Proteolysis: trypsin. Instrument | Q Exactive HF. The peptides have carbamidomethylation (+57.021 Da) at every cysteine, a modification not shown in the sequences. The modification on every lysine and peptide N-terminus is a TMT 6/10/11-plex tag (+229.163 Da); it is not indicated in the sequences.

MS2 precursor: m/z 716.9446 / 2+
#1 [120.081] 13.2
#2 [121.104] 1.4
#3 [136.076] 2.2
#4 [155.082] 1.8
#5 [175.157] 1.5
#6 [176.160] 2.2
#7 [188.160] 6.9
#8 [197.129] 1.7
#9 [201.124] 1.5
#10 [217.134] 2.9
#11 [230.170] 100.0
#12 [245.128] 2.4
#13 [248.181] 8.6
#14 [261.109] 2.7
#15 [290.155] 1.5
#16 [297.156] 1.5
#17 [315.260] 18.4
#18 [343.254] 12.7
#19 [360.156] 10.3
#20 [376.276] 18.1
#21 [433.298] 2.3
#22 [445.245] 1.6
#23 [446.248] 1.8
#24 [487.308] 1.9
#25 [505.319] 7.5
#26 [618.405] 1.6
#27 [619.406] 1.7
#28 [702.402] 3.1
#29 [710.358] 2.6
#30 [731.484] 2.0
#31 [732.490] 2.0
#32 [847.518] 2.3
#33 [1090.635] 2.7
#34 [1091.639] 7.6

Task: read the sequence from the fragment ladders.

The neutral mass is 1431.875 Da for the 2+ precursor at m/z 716.9446.

Start at 19.018 (water plus a proton) and follow the y series from the C-terminus:
y1 376.276: +357.258 = K(+229.16)
y2 505.319: +129.043 = E
y3 618.405: +113.086 = L/I
y4 731.484: +113.079 = L/I
y? 1090.635: +359.151 = an open gap
Delta (MH+ - last y): 342.25 = L/I with the terminal +229.16

Reading the b ions from the N-terminus, with a proton (1.007) as the start:
b1 343.254: +342.247 = L/I with the terminal +229.16
b? 702.402: +359.148 = an open gap

So far the sequence reads L[359.148]LLEK, with masses in place of the unread parts. L stands for leucine or isoleucine, which have the same mass.

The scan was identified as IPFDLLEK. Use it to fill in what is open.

PFD accounts for the 359.148 gap (calc. 359.148).
Whole peptide: calculated 1431.874 Da, measured 1431.875.

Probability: 98%
Identified fragments: 120.081 imm. F; 230.170 intact tag; 315.260 a_1; 343.254 b_1; 360.156 internal PFD; 376.276 y_1; 487.308 y_2-18; 505.319 y_2; 618.405 y_3; 702.402 b_4; 731.484 y_4; 1090.635 y_7